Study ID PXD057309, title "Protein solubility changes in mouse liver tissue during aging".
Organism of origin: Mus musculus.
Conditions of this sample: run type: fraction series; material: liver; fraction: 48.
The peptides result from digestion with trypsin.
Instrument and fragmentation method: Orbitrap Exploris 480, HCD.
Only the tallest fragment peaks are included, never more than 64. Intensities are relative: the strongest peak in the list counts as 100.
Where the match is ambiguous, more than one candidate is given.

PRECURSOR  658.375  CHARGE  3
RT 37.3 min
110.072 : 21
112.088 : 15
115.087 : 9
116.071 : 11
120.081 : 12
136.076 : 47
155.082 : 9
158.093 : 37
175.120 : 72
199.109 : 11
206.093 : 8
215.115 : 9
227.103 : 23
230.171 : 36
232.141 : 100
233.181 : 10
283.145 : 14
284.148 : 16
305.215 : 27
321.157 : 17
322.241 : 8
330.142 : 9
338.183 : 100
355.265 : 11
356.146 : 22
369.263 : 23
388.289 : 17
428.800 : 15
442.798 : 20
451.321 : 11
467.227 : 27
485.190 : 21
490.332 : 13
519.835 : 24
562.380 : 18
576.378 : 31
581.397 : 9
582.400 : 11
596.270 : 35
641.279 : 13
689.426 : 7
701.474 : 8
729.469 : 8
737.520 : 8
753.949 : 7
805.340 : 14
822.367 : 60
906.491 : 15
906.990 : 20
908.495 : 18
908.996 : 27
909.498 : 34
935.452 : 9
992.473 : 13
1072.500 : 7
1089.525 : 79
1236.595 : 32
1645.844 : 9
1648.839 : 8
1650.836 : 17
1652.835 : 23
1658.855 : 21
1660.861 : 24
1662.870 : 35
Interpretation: [TMTpro]-K[TMTpro]FPGLPEEEYR (0.99)
Modified residues: a TMTpro tag on the N-terminus and a TMTpro tag on K1; Molecular formula: C79[13C]14H143N17[15N]4O25; Share of listed intensity explained: 56%; Cleavages seen: 9 of 10; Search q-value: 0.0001; Taxon: Mus musculus; Measured neutral mass: 1972.103 Da; Order taken from the database: P6-E7
Interpreted peaks: 112.088: imm(R-NH3); 120.081: imm(F); 136.076: imm(Y); 155.082: internal PG; 158.093: y1-NH3+; 175.120: y1+; 199.109: internal PE-CO; 227.103: internal PE; 305.215: whole tag; 321.157: y2-NH3+; 338.183: y2+; 356.146: internal PEE; 369.263: b1++; 442.798: b2++; 467.227: y3+; 485.190: internal PEEE; 519.835: b4++; 576.378: b5++; 596.270: y4+; 689.426: b7++; 737.520: b1+; 753.949: b8++; 805.340: y6-NH3+; 822.367: y6+; 935.452: y7+; 992.473: y8+; 1072.500: y9-NH3+; 1089.525: y9+; 1236.595: y10+